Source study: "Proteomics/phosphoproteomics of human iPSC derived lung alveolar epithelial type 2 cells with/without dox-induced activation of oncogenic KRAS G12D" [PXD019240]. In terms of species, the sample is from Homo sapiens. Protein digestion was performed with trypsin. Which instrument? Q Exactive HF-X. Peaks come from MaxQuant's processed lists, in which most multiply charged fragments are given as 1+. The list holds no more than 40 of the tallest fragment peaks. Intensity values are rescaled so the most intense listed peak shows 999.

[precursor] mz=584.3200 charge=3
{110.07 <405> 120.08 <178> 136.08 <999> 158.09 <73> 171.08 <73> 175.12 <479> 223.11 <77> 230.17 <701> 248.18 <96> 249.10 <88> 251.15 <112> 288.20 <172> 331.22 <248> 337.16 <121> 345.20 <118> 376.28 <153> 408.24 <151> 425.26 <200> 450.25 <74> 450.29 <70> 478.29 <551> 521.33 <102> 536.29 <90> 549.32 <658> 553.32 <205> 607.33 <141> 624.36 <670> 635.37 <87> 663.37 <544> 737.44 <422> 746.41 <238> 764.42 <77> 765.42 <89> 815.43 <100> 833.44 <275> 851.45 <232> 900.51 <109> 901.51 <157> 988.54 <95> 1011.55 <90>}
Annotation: immonium H at 110.07, immonium F at 120.08, immonium Y at 136.08, y1-NH3 at 158.09, y1 at 175.12, tag ion at 230.17, internal-HL at 251.15, y2 at 288.20, b1 at 331.22, internal-AQH at 337.16, y3-NH3 at 408.24, y3 at 425.26, internal-LAQH at 450.25, a2 at 450.29, b2 at 478.29, a3 at 521.33, y4-NH3 at 536.29, b3 at 549.32, y4 at 553.32, y5-NH3 at 607.33, y5 at 624.36, a4 at 635.37, b4 at 663.37, y6 at 737.44, b5-H2O at 746.41, b5 at 764.42, b6-H2O at 833.44, b6 at 851.45, y7 at 900.51
Proposed peptide: [TMT6plex]-TFANTSYLAQHLR, 0.99
Mods: a TMT 6/10/11-plex tag on the N-terminus | Chemical formula: C76[13C]4H124N21[15N]O22 | Explained intensity: 88% | Bond coverage: 12 of 12 | Protein: Zinc finger protein 384 (ZNF384, Q8TF68) | Organism: Homo sapiens | Residues whose order the peaks leave open: none